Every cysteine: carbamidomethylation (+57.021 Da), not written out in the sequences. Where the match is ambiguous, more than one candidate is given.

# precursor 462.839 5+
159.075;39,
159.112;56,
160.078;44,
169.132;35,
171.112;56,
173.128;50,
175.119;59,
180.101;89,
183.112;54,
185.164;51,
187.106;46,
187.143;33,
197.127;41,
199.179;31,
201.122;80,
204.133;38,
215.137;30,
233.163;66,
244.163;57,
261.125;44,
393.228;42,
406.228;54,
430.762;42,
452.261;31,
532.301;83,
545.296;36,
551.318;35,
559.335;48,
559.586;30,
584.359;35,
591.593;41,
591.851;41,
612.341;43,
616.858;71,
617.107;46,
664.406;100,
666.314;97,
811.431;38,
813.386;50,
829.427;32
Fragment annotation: 452.261 y4 | 532.301 y9^2+ | 171.112 b2
Peptide call: GLMTTVHAYTGDQRLVDAPHK, 60%; or another sequence or form, 40%
Neutral mass: 2309.159 Da

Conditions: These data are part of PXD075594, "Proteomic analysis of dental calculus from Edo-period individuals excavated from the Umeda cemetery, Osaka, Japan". Recorded for this sample: organism: Homo sapiens; material: dental calculus (archaeological). The digestion used trypsin. Run on Q Exactive Plus, fragmented with HCD.